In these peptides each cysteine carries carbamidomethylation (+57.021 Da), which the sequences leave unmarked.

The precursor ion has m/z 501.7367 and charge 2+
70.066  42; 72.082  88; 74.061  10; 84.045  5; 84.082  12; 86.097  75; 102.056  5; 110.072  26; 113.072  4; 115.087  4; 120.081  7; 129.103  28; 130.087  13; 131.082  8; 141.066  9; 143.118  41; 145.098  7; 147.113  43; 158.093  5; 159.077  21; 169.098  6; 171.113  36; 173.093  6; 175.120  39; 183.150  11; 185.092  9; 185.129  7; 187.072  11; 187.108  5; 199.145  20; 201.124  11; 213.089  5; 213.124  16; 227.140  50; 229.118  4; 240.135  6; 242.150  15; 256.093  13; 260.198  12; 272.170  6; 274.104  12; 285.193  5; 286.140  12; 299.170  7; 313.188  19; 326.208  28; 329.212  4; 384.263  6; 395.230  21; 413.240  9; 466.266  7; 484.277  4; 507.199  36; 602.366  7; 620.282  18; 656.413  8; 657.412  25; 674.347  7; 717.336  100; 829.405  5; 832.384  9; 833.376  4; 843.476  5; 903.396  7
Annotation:
175.120	y1
507.199	y4
620.282	y5
717.336	y6
903.396	y8
171.113	b2
286.140	b3
158.093	y1-NH3
143.118	a2
159.077	int AD-CO
185.092	int DP-CO
187.072	int AD
213.089	int DP
70.066	imm. P
72.082	imm. V
86.097	imm. L/I
Best hit: VADPLGCDR
Probability: 99%
PTMs: only the fixed ones; Chemical formula: C40H67N13O15S; Mass error: -1.2 ppm; Matched intensity: 49%; Bond coverage: 6 of 8

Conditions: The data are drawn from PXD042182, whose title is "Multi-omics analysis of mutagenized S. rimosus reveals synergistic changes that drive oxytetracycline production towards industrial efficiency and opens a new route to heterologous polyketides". The biological source of the sample is Streptomyces rimosus subsp. rimosus. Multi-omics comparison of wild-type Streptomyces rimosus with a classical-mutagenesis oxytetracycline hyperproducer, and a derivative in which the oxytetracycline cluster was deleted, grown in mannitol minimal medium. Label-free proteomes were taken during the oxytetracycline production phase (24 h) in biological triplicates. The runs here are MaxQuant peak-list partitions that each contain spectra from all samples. Conditions of this sample: material: cells. Protein cleavage by trypsin. The mass spectrometer used for acquisition was Q Exactive HF. Where isotope peaks gave a fragment's charge, it was converted to its singly charged m/z.